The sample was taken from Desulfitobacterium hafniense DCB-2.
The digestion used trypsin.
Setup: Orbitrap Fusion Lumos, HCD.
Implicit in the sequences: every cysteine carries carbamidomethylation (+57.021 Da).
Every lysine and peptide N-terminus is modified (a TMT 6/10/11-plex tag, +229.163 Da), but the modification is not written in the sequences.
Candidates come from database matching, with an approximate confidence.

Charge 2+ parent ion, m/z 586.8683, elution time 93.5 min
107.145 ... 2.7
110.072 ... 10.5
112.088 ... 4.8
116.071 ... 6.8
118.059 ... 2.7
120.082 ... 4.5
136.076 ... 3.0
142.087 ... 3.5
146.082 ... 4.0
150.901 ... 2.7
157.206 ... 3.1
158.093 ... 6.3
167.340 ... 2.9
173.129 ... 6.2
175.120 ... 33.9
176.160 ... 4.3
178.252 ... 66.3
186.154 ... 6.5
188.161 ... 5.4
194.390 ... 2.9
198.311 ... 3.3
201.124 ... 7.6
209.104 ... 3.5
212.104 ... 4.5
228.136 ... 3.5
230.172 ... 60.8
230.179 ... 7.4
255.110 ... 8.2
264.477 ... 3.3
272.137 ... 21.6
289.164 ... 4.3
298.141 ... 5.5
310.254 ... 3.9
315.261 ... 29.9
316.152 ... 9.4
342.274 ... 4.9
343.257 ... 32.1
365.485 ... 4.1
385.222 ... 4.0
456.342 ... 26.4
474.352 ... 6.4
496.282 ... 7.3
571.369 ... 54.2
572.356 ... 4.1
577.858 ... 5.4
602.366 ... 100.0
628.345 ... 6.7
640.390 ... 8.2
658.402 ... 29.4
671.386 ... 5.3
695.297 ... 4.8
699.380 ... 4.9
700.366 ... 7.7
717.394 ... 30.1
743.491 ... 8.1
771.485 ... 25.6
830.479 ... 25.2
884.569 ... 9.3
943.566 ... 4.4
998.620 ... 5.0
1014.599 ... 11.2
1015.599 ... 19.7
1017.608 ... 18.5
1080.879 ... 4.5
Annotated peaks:
175.120 y1
289.164 y2
602.366 y5
717.394 y6
830.479 y7
343.257 b1
456.342 b2
571.369 b3
658.402 b4
771.485 b5
884.569 b6
998.620 b7
158.093 y1-17
272.137 y2-17
385.222 y3-17
699.380 y6-18
700.366 y6-17
640.390 b4-18
315.261 a1
743.491 a5
577.858 prec-18(2+)
173.129 internal SL-28
201.124 internal SL
228.136 internal LN
298.141 internal LN[+0.9840]S-18
316.152 internal LN[+0.9840]S
112.088 immonium R-17
230.172 cleaved tag
First choice: ILN[+0.9840]SLLNR (0.99)
Modified residues: deamidation on N3; Mass error: +7.9 ppm; Bonds covered: 7 of 7; Protein match: Rubredoxin-type Fe(Cys)4 protein (Dhaf_2234, B8FSQ6); Position in protein: 165-172; Taxon: Desulfitobacterium hafniense; Measured neutral mass: 1171.722 Da; Order taken from the database: none